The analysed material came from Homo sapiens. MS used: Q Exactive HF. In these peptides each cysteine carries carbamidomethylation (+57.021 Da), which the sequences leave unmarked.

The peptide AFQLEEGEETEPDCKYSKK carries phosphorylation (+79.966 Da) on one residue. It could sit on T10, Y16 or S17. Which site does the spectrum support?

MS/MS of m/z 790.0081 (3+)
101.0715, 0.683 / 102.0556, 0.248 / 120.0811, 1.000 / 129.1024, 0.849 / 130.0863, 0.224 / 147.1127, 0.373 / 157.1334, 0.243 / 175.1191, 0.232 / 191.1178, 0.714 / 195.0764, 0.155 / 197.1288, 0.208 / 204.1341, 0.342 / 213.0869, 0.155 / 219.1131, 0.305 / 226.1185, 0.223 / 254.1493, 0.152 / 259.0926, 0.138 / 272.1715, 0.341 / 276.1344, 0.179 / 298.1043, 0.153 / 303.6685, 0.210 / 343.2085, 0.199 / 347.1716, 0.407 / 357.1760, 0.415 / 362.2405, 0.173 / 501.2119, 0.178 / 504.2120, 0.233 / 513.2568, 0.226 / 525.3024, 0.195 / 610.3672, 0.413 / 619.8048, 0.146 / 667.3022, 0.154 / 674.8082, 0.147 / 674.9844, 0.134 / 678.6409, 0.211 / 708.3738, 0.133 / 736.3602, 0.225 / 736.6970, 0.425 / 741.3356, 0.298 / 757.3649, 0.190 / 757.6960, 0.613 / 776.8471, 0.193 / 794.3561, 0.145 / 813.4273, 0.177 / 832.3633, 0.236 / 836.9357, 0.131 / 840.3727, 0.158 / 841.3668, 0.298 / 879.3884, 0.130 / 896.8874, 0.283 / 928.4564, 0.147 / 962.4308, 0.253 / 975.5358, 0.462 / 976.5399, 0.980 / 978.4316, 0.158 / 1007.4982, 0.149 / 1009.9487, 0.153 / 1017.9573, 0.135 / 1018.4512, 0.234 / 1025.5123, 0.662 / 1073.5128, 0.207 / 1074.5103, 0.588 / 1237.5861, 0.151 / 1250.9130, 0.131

Modification site T10, peptide AFQLEEGEET[Phospho]EPDCKYSKK. Checked against y8²⁺ at 513.2568, y4 at 525.3024 and y8 at 1025.5123: T10 fits, no fit for Y16. There is a fit between y8²⁺ at 513.2568, y4 at 525.3024 and y8 at 1025.5123 and T10, and none between y8²⁺ at 513.2568, y4 at 525.3024 and y8 at 1025.5123 and S17.

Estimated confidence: firm, 99%
Peaks accounted for: y1 = 147.1127; y3 = 362.2405; y4 = 525.3024; y6 = 813.4273; y7 = 928.4564; y8 = 1025.5123; y8²⁺ = 513.2568; b2 = 219.1131; b3 = 347.1716; y1-H2O = 129.1024; y1-NH3 = 130.0863; y4-H2O²⁺ = 254.1493; y8-H2O = 1007.4982; y10-H3PO4 = 1237.5861; y13-H3PO4²⁺ = 776.8471; y14-H3PO4²⁺ = 841.3668; y16-H3PO4²⁺ = 962.4308; a2 = 191.1178; PDCK internal = 501.2119; imm. Q = 101.0715; imm. E = 102.0556; imm. F = 120.0811